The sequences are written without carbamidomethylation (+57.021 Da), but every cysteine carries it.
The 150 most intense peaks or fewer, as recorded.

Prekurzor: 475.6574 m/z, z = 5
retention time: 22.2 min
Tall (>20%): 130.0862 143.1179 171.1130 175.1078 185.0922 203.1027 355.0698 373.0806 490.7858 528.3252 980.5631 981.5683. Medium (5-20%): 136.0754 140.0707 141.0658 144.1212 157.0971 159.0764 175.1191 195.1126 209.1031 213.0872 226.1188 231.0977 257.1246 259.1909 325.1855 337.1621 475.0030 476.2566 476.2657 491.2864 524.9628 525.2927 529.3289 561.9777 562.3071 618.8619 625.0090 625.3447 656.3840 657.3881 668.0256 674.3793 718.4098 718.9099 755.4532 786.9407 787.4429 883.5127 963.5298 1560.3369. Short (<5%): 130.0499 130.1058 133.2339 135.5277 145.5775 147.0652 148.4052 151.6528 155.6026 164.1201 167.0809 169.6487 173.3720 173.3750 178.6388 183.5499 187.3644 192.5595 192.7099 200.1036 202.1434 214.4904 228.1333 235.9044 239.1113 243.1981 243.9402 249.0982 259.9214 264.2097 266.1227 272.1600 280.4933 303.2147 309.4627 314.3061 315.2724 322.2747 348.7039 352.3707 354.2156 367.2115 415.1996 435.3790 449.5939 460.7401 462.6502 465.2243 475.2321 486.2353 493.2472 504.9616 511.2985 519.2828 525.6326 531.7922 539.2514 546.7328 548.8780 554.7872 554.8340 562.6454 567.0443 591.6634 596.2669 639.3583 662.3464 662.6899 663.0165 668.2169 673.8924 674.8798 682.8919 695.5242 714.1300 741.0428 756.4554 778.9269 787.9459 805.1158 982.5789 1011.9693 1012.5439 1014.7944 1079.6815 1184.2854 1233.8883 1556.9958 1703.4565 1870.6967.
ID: AVTTETAQHAQGAKPQVQPQKR
Estimated confidence: 99%
Other contenders: nothing close
Elemental formula: C100H168N34O33
Explained intensity: 61%
Measured neutral mass: 2373.251 Da
Order not fixed by the main ion series: A1-V2, T6-Q8, G12-A13, P19-Q20
Marked peaks: 143.1179 a2, 980.5631 y8, 528.3252 y4, 490.7858 y8++, 175.1078 int. TT-CO, 203.1027 int. TT, 185.0922 int. TT-H2O, 171.1130 b2, 981.5683 y8 isotope, 226.1188 int. PQ, 786.9407 y14++, 656.3840 y5, 755.4532 y6, 718.4098 y13++, 491.2864 y8++ isotope, 625.3447 y17+++ isotope, 175.1191 y1, 529.3289 y4 isotope, 787.4429 y14++ isotope, 625.0090 y17+++, 618.8619 y11++, 718.9099 y13++ isotope, 883.5127 y7, 231.0977 int. TE, 674.3793 y12-NH3++, 525.2927 y14+++ isotope, 668.0256 y18+++, 257.1246 int. AQG, 144.1212 a2 isotope, 325.1855 int. PQV, 337.1621 int. AQH, 657.3881 y5 isotope, 524.9628 y14+++, 209.1031 int. HA, 213.0872 int. TE-H2O, 963.5298 y8-NH3, 554.8340 y9++, 465.2243 int. QHAQ, 682.8919 y12++, 511.2985 y4-NH3, 756.4554 y6 isotope, 674.8798 y12-NH3++ isotope, 639.3583 y5-NH3, 200.1036 int. AQ, 228.1333 int. QV, 272.1600 b3, 982.5789 y8 2nd isotope, 303.2147 y2, 787.9459 y14++ 2nd isotope, 354.2156 int. KPQ, 266.1227 int. QH

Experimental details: Taxonomy: Homo sapiens. Method used for fragmentation: HCD.